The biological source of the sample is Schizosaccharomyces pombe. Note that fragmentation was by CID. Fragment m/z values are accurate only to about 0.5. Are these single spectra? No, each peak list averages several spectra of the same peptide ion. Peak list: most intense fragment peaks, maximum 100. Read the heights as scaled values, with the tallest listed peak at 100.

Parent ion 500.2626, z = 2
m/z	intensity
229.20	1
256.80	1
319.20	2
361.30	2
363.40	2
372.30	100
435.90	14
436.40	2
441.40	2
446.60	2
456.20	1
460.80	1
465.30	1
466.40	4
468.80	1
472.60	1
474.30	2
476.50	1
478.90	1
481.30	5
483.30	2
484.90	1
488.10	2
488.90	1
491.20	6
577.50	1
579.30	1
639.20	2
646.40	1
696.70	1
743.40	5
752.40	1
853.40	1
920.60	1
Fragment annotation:
372.30,y7++
491.20,p-H2O++
743.40,y7
361.30,y3
639.20,b6
Peptide candidates: {"C(+39.99)IPDGLLTK": "near certain"}
Intensity explained: 66%
Cleavages seen: 2 of 8
Species: Schizosaccharomyces pombe
Order taken from the database: C1-I2, P3-L6, L7-K9